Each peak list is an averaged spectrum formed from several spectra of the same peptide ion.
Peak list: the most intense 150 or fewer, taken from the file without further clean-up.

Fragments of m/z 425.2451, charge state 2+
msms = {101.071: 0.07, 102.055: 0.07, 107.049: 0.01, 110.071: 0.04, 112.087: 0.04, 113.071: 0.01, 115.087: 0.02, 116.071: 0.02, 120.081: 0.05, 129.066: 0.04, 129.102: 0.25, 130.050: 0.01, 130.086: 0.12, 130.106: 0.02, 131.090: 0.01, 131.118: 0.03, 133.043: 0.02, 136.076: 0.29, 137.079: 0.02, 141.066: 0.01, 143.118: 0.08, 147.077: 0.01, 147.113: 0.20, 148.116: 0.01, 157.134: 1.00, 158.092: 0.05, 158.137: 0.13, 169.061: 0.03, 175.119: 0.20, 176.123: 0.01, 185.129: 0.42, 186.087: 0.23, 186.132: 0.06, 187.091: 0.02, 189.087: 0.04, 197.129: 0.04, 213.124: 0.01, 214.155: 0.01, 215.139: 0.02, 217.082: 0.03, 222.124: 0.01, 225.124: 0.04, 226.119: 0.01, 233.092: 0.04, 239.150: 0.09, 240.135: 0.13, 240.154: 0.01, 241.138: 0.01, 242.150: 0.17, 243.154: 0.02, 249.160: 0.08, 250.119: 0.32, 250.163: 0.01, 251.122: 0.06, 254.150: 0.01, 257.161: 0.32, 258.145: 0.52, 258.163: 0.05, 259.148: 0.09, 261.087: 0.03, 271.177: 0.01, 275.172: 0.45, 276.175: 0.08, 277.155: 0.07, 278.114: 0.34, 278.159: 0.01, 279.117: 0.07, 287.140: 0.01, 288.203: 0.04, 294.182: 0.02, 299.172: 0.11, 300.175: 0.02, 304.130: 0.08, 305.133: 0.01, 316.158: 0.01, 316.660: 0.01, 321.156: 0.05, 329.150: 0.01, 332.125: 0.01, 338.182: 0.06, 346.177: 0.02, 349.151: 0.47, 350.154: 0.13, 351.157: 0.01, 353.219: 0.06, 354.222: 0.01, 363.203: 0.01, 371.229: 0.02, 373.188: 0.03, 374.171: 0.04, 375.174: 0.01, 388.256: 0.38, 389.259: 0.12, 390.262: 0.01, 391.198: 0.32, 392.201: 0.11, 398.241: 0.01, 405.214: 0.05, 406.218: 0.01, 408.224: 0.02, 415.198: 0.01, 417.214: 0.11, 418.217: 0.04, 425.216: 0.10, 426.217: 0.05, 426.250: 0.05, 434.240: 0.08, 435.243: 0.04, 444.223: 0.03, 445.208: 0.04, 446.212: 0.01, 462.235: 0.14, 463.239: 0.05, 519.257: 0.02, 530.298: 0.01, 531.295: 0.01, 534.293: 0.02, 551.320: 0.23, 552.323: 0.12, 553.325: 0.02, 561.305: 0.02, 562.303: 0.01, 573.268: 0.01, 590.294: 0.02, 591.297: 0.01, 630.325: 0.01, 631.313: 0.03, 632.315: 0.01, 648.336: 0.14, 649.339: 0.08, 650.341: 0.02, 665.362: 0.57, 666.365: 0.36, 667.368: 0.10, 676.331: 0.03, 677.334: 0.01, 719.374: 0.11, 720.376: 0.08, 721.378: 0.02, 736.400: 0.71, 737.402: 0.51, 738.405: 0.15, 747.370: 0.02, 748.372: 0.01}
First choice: LANYLQK (confidence 99%)
Modified residues: none; Formula: C39H64N10O11; Calculated mass: 848.4756 Da; Protein: Keratin, type I cytoskeletal 39 (KRT39, Q6A163); Protein positions: 107-113; Species: Homo sapiens
Peak labels: a2 157.13; y6 736.40; y5 665.36; y2-NH3 258.15; y6 isotope 737.40; int(ANY) 349.15; y2 275.17; b2 185.13; y3 388.26; y5 isotope 666.37; int(NY) 278.11; int(NYL) 391.20; y2-H2O 257.16; int(NY-CO) 250.12; immonium Y 136.08; y1-H2O 129.10; y4 551.32; int(AN) 186.09; y1 147.11; int(LQ) 242.15; y6 2nd isotope 738.41; b4 462.24; y5-NH3 648.34; int(ANY) isotope 350.15; a2 isotope 158.14; y1-NH3 130.09; y4 isotope 552.32; y3 isotope 389.26; y6-NH3 719.37; b3 299.17; int(NYL) isotope 392.20; y5 2nd isotope 667.37; y2-NH3 isotope 259.15; y5-NH3 isotope 649.34; a4 434.24; y2 isotope 276.18; int(YL-CO) 249.16; y6-NH3 isotope 720.38; int(YL) 277.16; int(NY) isotope 279.12; immonium Q 101.07; b2 isotope 186.13; int(NY-CO) isotope 251.12; int(YLQ) 405.21; b4 isotope 463.24; int(AN-CO) 158.09; y2-H2O isotope 258.16; b4-NH3 445.21; a4 isotope 435.24; b4-H2O 444.22; int(LQ) isotope 243.15; y4 2nd isotope 553.33; int(NYLQ) 519.26; b3 isotope 300.18; immonium Y isotope 137.08; int(AN) isotope 187.09; y5-NH3 2nd isotope 650.34; y1-H2O isotope 130.11; y4-NH3 534.29; y6-NH3 2nd isotope 721.38; y3-NH3 371.23; b4-NH3 isotope 446.21; y1 isotope 148.12; y3 2nd isotope 390.26; a3 271.18; int(ANY) 2nd isotope 351.16; int(YLQ) isotope 406.22; int(YL-CO) isotope 250.16; int(YL) isotope 278.16; int(LQ-CO) 214.16; y1-NH3 isotope 131.09

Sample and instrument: The biological source of the sample is Homo sapiens. Method used for fragmentation: HCD.